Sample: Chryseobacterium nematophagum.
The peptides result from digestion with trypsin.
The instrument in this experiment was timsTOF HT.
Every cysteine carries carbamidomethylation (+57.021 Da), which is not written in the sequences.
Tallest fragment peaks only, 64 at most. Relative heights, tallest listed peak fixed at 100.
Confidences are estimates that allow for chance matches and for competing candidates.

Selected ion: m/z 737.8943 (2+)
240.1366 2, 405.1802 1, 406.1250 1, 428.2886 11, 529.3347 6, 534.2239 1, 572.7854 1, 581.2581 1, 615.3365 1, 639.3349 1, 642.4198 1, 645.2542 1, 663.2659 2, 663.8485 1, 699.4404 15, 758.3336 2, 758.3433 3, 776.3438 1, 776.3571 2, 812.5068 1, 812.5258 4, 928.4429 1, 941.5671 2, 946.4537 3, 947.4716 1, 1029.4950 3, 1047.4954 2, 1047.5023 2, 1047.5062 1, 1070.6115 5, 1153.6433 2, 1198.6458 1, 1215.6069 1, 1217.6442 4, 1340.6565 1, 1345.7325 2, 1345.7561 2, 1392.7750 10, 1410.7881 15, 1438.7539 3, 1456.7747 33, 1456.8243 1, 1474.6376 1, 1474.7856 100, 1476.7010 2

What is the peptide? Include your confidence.
EKM[Oxidation]EELGLTPLAK
How sure: 0.99

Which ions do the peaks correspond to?
428.2886  y4
529.3347  y5
642.4198  y6
699.4404  y7
812.5258  y8
941.5671  y9
1070.6115  y10
1217.6442  y11
1345.7325  y12
405.1802  b3
534.2239  b4
663.2659  b5
776.3438  b6
946.4537  b8
1047.5023  b9
572.7854  b10^2
1153.6433  y11-CH4SO
240.1366  b2-H2O
645.2542  b5-H2O
758.3433  b6-H2O
928.4429  b8-H2O
1029.4950  b9-H2O
1474.7856  p
406.1250  int(M[Oxidation]EE)

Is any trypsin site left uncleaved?
After K2; 1 in total.

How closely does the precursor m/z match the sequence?
We calculate m/z 737.8947, so the error is -0.6 ppm.

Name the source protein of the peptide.
acetyl-CoA C-acetyltransferase (D1632_11825, A0A3M7L8M0), residues 262 to 274; the same sequence is also encoded elsewhere (other genes: 1).